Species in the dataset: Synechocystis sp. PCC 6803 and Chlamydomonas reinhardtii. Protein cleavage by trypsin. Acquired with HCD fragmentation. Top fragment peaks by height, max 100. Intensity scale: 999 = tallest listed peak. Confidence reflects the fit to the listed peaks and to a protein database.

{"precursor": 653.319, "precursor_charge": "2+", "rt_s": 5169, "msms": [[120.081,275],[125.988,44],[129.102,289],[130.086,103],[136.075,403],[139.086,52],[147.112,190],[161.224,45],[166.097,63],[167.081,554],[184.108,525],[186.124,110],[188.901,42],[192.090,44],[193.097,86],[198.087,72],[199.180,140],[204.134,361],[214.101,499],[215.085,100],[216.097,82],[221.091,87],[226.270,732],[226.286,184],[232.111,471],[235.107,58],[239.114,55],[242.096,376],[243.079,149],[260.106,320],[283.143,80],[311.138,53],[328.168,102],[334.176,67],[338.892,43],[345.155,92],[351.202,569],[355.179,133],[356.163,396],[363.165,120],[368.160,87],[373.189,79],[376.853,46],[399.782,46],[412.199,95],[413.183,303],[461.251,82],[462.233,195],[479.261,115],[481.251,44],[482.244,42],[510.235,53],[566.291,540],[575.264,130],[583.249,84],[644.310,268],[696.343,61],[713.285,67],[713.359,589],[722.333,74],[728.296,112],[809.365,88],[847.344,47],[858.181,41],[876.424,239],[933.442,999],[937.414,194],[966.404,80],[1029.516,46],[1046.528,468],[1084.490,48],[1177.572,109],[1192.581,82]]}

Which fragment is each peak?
{"y1+ +K": 147.112, "y2+ +G": 204.134, "y3+ +F": 351.202, "y4+ +Q": 479.261, "y5+ +S": 566.291, "y6+ +F": 713.359, "y7+ +Y": 876.424, "y8+ +G": 933.442, "y9+ +L": 1046.528, "y10+ +M": 1177.572, "b2+ +QM": 260.106, "b3+ +L": 373.189, "y1-H2O+": 129.102, "y1-NH3+": 130.086, "y2-H2O+": 186.124, "y3-NH3+": 334.176, "y4-H2O+": 461.251, "y4-NH3+": 462.233, "b2-H2O+": 242.096, "b2-NH3+": 243.079, "b3-H2O+": 355.179, "b3-NH3+": 356.163, "b4-H2O+": 412.199, "b4-NH3+": 413.183, "b5-H2O+": 575.264, "b6-H2O+": 722.333, "b7-H2O+": 809.365, "b8-H2O+": 937.414, "b9-H2O+": 1084.490, "a2+": 232.111, "parent-H2O++": 644.310, "internal-GY-CO": 193.097, "internal-SQ-H2O": 198.087, "internal-SQ": 216.097, "internal-GY": 221.091, "internal-FS": 235.107, "internal-YF-CO": 283.143, "internal-YF": 311.138, "internal-FSQ-H2O": 345.155, "internal-FSQ": 363.165, "internal-GYF": 368.160, "internal-FSQF": 510.235, "immonium F": 120.081, "immonium Y": 136.075}

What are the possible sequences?
QMLGYFSQFGK, firm, 99%

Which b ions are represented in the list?
b2 and b3.

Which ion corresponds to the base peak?
m/z 933.442, ion y8+, the last 8 residues (GYFSQFGK), charge 1+.

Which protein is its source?
Uncharacterized protein (CHLRE_08g368500v5, A8J450, Chlamydomonas reinhardtii), residues 39 to 49.